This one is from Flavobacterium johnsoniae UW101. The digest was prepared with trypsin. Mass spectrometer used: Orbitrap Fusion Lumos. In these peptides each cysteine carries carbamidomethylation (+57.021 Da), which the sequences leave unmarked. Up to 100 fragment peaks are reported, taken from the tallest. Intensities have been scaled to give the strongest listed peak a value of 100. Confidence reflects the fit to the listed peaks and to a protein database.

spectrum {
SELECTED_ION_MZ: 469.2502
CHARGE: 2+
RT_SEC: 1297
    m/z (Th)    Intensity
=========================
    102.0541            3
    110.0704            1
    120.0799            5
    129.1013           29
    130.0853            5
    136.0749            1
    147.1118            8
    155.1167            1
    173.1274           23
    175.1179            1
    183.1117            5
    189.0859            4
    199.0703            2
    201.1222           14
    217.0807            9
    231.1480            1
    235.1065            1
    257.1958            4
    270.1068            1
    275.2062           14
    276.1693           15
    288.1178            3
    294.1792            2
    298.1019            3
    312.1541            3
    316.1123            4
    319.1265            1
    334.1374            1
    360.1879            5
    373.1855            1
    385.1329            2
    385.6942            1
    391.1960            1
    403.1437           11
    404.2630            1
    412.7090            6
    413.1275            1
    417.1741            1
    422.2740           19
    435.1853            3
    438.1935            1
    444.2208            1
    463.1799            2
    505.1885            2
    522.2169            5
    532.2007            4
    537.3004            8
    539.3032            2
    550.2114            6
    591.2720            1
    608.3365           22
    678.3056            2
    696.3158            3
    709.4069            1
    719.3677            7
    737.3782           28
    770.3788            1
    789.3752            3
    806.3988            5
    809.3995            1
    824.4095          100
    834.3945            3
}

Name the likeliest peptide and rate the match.
ISEADFKK
Estimated confidence: 99%
Next best: none close

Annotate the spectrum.
y7 824.4095, y1-H2O 129.1013, y6 737.3782, a2 173.1274, y5 608.3365, y3 422.2740, FK internal 276.1693, b2 201.1222, y2 275.2062, SEAD internal 403.1437, SE internal 217.0807, y4 537.3004, y1 147.1118, y6-H2O 719.3677, y7^2 412.7090, immonium F 120.0799, y7-H2O 806.3988, y1-NH3 130.0853, y6-H2O^2 360.1879, b2-H2O 183.1117, EAD internal 316.1123, SE-CO internal 189.0859, y2-H2O 257.1958, EAD-H2O internal 298.1019, SEA internal 288.1178, immonium E 102.0541, b3-H2O 312.1541, SE-H2O internal 199.0703, EADF internal 463.1799, DFK internal 391.1960, y3-H2O 404.2630, ADF internal 334.1374, SEA-H2O internal 270.1068

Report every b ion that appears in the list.
b2.

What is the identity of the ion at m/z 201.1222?
That's b2 at m/z 201.1222, in other words the first 2 residues (IS), charge 1+.

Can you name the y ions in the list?
y1, y2, y3, y4, y5, y6 and y7.

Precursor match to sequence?
The mass error is -6.2 ppm, as the calculated m/z is 469.2531.